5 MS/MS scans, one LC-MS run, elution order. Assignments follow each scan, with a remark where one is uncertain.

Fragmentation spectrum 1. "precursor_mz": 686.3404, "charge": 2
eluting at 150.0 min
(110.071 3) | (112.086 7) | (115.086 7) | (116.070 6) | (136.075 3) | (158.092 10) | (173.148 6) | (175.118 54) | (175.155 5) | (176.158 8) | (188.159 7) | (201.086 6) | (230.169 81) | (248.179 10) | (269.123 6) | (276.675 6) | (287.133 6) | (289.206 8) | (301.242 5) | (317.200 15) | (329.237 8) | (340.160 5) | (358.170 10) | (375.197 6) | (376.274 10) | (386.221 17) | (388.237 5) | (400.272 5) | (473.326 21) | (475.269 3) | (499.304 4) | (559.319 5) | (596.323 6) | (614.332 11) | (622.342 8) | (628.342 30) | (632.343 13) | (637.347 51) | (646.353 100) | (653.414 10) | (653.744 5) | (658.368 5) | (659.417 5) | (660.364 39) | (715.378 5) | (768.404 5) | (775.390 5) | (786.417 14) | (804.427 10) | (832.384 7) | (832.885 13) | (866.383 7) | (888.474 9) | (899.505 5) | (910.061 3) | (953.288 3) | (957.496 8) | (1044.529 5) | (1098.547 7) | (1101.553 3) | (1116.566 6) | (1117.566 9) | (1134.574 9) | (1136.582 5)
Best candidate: (tmt)-SS(ph)LDTAIAER
P(correct): 0.99
Runners-up: none close
Mass error: +1.2 ppm | Share of listed intensity explained: 48%
Marked peaks:
(110.071 3) n/a | (112.086 7) immonium R-NH3 | (115.086 7) n/a | (116.070 6) n/a | (136.075 3) n/a | (158.092 10) y1-NH3+ | (173.148 6) n/a | (175.118 54) y1+ | (175.155 5) n/a | (176.158 8) n/a | (188.159 7) n/a | (201.086 6) n/a | (230.169 81) intact tag | (248.179 10) n/a | (269.123 6) n/a | (276.675 6) n/a | (287.133 6) y2-NH3+ | (289.206 8) a1+ | (301.242 5) n/a | (317.200 15) b1+ | (329.237 8) n/a | (340.160 5) n/a | (358.170 10) y3-NH3+ | (375.197 6) y3+ | (376.274 10) n/a | (386.221 17) b2-H3PO4+ | (388.237 5) n/a | (400.272 5) n/a | (473.326 21) n/a | (475.269 3) n/a | (499.304 4) b3-H3PO4+ | (559.319 5) y5+ | (596.323 6) n/a | (614.332 11) b4-H3PO4+ | (622.342 8) n/a | (628.342 30) n/a | (632.343 13) n/a | (637.347 51) p-H3PO4++ | (646.353 100) n/a | (653.414 10) n/a | (653.744 5) n/a | (658.368 5) n/a | (659.417 5) n/a | (660.364 39) y6+ | (715.378 5) b5-H3PO4+ | (768.404 5) n/a | (775.390 5) y7+ | (786.417 14) b6-H3PO4+ | (804.427 10) n/a | (832.384 7) n/a | (832.885 13) n/a | (866.383 7) b6-H2O+ | (888.474 9) y8+ | (899.505 5) b7-H3PO4+ | (910.061 3) n/a | (953.288 3) n/a | (957.496 8) y9-H3PO4+ | (1044.529 5) n/a | (1098.547 7) n/a | (1101.553 3) n/a | (1116.566 6) n/a | (1117.566 9) n/a | (1134.574 9) n/a | (1136.582 5) n/a

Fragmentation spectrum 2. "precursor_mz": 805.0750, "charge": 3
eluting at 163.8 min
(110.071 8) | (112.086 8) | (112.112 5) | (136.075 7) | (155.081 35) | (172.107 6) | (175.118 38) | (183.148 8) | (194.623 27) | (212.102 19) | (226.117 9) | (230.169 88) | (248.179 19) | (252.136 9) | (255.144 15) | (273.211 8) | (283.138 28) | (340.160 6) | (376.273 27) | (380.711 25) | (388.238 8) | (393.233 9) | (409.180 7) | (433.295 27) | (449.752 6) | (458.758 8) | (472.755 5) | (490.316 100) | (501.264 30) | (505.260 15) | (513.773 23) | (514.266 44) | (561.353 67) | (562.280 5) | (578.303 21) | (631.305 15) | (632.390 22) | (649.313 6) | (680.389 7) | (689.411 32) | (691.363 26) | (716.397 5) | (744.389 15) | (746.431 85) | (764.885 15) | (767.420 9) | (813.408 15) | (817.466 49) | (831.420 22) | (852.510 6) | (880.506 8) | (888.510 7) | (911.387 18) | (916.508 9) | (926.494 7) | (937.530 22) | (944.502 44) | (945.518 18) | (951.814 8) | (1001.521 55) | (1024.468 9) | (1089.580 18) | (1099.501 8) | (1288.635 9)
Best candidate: (tmt)-GM(ox)AGS(ph)LSLGPGAGSGAAGGAAGGK(tmt)
P(correct): 0.70
Runners-up: (tmt)-GM(ox)AGSLS(ph)LGPGAGSGAAGGAAGGK(tmt) (0.20)
The fragments leave the site open.
Marked peaks for the leading candidate:
(110.071 8) n/a | (112.086 8) n/a | (112.112 5) n/a | (136.075 7) n/a | (155.081 35) internal GP | (172.107 6) n/a | (175.118 38) n/a | (183.148 8) n/a | (194.623 27) n/a | (212.102 19) internal GPG | (226.117 9) internal PGA | (230.169 88) intact tag | (248.179 19) n/a | (252.136 9) n/a | (255.144 15) n/a | (273.211 8) n/a | (283.138 28) internal GPGA | (340.160 6) n/a | (376.273 27) y1+ | (380.711 25) n/a | (388.238 8) n/a | (393.233 9) n/a | (409.180 7) n/a | (433.295 27) y2+ | (449.752 6) n/a | (458.758 8) n/a | (472.755 5) n/a | (490.316 100) y3+ | (501.264 30) n/a | (505.260 15) b3+ | (513.773 23) n/a | (514.266 44) n/a | (561.353 67) y4+ | (562.280 5) b4+ | (578.303 21) n/a | (631.305 15) b5-H3PO4+ | (632.390 22) y5+ | (649.313 6) n/a | (680.389 7) n/a | (689.411 32) y6+ | (691.363 26) n/a | (716.397 5) n/a | (744.389 15) b6-H3PO4+ | (746.431 85) y7+ | (764.885 15) n/a | (767.420 9) n/a | (813.408 15) n/a | (817.466 49) y8+ | (831.420 22) b7-H3PO4+ | (852.510 6) n/a | (880.506 8) n/a | (888.510 7) y9+ | (911.387 18) b7-H2O+ | (916.508 9) n/a | (926.494 7) n/a | (937.530 22) n/a | (944.502 44) b8-H3PO4+ | (945.518 18) y10+ | (951.814 8) n/a | (1001.521 55) b9-H3PO4+ | (1024.468 9) b8-H2O+ | (1089.580 18) y12+ | (1099.501 8) b9+ | (1288.635 9) n/a

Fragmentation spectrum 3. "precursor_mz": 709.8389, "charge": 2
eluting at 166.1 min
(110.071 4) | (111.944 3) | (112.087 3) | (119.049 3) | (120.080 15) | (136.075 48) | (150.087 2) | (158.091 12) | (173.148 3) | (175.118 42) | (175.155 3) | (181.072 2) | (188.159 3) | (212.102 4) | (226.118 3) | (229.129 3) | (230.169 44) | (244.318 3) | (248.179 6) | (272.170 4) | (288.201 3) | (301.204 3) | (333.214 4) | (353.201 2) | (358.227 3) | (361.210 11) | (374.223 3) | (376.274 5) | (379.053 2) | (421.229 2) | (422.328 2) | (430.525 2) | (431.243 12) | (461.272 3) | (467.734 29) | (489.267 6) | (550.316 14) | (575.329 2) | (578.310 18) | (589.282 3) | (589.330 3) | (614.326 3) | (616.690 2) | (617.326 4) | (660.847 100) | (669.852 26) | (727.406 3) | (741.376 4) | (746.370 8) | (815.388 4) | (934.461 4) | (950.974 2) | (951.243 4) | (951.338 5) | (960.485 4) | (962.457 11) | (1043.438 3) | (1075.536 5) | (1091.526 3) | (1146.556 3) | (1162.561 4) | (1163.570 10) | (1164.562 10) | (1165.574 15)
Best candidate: (tmt)-MQQES(ph)FLAR
P(correct): 0.99
Runners-up: none close
Mass error: +0.3 ppm | Share of listed intensity explained: 49%
Marked peaks:
(110.071 4) n/a | (111.944 3) n/a | (112.087 3) immonium R-NH3 | (119.049 3) n/a | (120.080 15) immonium F | (136.075 48) n/a | (150.087 2) n/a | (158.091 12) y1-NH3+ | (173.148 3) n/a | (175.118 42) y1+ | (175.155 3) n/a | (181.072 2) n/a | (188.159 3) n/a | (212.102 4) n/a | (226.118 3) n/a | (229.129 3) y2-NH3+ | (230.169 44) intact tag | (244.318 3) n/a | (248.179 6) n/a | (272.170 4) n/a | (288.201 3) n/a | (301.204 3) n/a | (333.214 4) a1+ | (353.201 2) n/a | (358.227 3) n/a | (361.210 11) b1+ | (374.223 3) n/a | (376.274 5) n/a | (379.053 2) n/a | (421.229 2) n/a | (422.328 2) n/a | (430.525 2) n/a | (431.243 12) n/a | (461.272 3) a2+ | (467.734 29) n/a | (489.267 6) b2+ | (550.316 14) n/a | (575.329 2) y5-H3PO4+ | (578.310 18) n/a | (589.282 3) n/a | (589.330 3) a3+ | (614.326 3) n/a | (616.690 2) n/a | (617.326 4) b3+ | (660.847 100) p-H3PO4++ | (669.852 26) n/a | (727.406 3) n/a | (741.376 4) n/a | (746.370 8) b4+ | (815.388 4) b5-H3PO4+ | (934.461 4) n/a | (950.974 2) n/a | (951.243 4) n/a | (951.338 5) n/a | (960.485 4) y8-H3PO4+ | (962.457 11) b6-H3PO4+ | (1043.438 3) n/a | (1075.536 5) b7-H3PO4+ | (1091.526 3) n/a | (1146.556 3) n/a | (1162.561 4) n/a | (1163.570 10) n/a | (1164.562 10) n/a | (1165.574 15) n/a

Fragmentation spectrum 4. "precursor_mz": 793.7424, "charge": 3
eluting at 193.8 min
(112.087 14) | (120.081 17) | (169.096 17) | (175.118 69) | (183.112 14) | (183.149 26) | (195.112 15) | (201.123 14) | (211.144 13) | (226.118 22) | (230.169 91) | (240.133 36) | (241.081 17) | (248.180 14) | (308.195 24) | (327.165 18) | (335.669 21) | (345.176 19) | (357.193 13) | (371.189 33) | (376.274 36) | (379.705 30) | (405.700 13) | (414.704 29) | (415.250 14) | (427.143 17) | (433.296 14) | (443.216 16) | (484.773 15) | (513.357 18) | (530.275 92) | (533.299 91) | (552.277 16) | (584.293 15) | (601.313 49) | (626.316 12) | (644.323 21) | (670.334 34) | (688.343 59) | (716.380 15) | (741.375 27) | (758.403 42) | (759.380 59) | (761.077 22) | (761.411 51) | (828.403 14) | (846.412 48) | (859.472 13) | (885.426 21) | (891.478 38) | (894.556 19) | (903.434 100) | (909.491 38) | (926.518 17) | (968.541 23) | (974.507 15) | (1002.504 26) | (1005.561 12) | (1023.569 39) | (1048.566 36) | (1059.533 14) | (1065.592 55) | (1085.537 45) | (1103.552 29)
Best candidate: (tmt)-GGADASASGVTLPPIPS(ph)FNRR
P(correct): 0.99
Runners-up: none close
Mass error: +4.5 ppm | Share of listed intensity explained: 67%
Marked peaks:
(112.087 14) immonium R-NH3 | (120.081 17) immonium F | (169.096 17) n/a | (175.118 69) y1+ | (183.112 14) internal VT-H2O | (183.149 26) internal LP-CO | (195.112 15) internal PP | (201.123 14) internal VT | (211.144 13) internal LP | (226.118 22) n/a | (230.169 91) intact tag | (240.133 36) n/a | (241.081 17) n/a | (248.180 14) n/a | (308.195 24) internal LPP | (327.165 18) n/a | (335.669 21) n/a | (345.176 19) internal SGVT | (357.193 13) n/a | (371.189 33) n/a | (376.274 36) n/a | (379.705 30) y6-H3PO4++ | (405.700 13) n/a | (414.704 29) n/a | (415.250 14) b3+ | (427.143 17) n/a | (433.296 14) n/a | (443.216 16) n/a | (484.773 15) y8-H3PO4++ | (513.357 18) n/a | (530.275 92) b4+ | (533.299 91) y9-H3PO4++ | (552.277 16) n/a | (584.293 15) n/a | (601.313 49) b5+ | (626.316 12) n/a | (644.323 21) n/a | (670.334 34) b6-H2O+ | (688.343 59) b6+ | (716.380 15) n/a | (741.375 27) b7-H2O+ | (758.403 42) y6-H3PO4+ | (759.380 59) b7+ | (761.077 22) p-H3PO4+++ | (761.411 51) p-H3PO4+++ isotope | (828.403 14) b8-H2O+ | (846.412 48) b8+ | (859.472 13) n/a | (885.426 21) b9-H2O+ | (891.478 38) n/a | (894.556 19) n/a | (903.434 100) b9+ | (909.491 38) n/a | (926.518 17) n/a | (968.541 23) y8-H3PO4+ | (974.507 15) a10+ | (1002.504 26) b10+ | (1005.561 12) n/a | (1023.569 39) n/a | (1048.566 36) n/a | (1059.533 14) n/a | (1065.592 55) y9-H3PO4+ | (1085.537 45) b11-H2O+ | (1103.552 29) b11+

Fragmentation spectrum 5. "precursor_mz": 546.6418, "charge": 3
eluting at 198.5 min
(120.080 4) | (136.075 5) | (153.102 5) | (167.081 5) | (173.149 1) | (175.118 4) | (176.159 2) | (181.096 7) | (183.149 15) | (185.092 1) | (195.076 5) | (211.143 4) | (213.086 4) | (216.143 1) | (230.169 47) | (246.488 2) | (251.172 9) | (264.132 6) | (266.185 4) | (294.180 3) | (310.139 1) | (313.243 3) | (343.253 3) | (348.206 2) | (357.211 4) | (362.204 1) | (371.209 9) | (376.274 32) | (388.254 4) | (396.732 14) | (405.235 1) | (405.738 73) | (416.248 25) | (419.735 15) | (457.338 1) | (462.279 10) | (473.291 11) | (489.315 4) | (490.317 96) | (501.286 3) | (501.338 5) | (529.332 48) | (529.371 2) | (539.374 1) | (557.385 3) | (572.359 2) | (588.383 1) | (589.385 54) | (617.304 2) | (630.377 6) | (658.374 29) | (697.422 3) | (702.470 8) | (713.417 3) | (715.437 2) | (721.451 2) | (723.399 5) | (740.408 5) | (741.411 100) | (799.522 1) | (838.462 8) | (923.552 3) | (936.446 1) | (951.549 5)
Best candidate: (tmt)-WLET(ph)PLVNK(tmt)
P(correct): 0.99
Runners-up: none close
Mass error: +2.5 ppm | Share of listed intensity explained: 67%
Marked peaks:
(120.080 4) n/a | (136.075 5) n/a | (153.102 5) n/a | (167.081 5) n/a | (173.149 1) n/a | (175.118 4) n/a | (176.159 2) n/a | (181.096 7) n/a | (183.149 15) internal PL-CO | (185.092 1) n/a | (195.076 5) n/a | (211.143 4) internal PL | (213.086 4) n/a | (216.143 1) n/a | (230.169 47) intact tag | (246.488 2) n/a | (251.172 9) n/a | (264.132 6) n/a | (266.185 4) n/a | (294.180 3) n/a | (310.139 1) n/a | (313.243 3) n/a | (343.253 3) n/a | (348.206 2) n/a | (357.211 4) n/a | (362.204 1) n/a | (371.209 9) n/a | (376.274 32) y1+ | (388.254 4) a1+ | (396.732 14) n/a | (405.235 1) n/a | (405.738 73) n/a | (416.248 25) b1+ | (419.735 15) n/a | (457.338 1) n/a | (462.279 10) n/a | (473.291 11) y2-NH3+ | (489.315 4) n/a | (490.317 96) y2+ | (501.286 3) n/a | (501.338 5) a2+ | (529.332 48) b2+ | (529.371 2) n/a | (539.374 1) n/a | (557.385 3) n/a | (572.359 2) y3-NH3+ | (588.383 1) n/a | (589.385 54) y3+ | (617.304 2) n/a | (630.377 6) a3+ | (658.374 29) b3+ | (697.422 3) n/a | (702.470 8) y4+ | (713.417 3) n/a | (715.437 2) n/a | (721.451 2) n/a | (723.399 5) n/a | (740.408 5) n/a | (741.411 100) b4-H3PO4+ | (799.522 1) y5+ | (838.462 8) b5-H3PO4+ | (923.552 3) n/a | (936.446 1) b5+ | (951.549 5) b6-H3PO4+

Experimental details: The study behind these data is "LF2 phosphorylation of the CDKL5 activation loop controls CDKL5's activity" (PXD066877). Taxon: Chlamydomonas reinhardtii. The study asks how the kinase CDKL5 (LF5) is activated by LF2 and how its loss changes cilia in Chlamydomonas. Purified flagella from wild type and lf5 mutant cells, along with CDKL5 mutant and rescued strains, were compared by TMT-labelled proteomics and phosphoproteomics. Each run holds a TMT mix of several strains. Recorded for this sample: method: TMT 6-plex, Q Exactive Plus. The protease used was trypsin. Tandem mass spectra were obtained by HCD.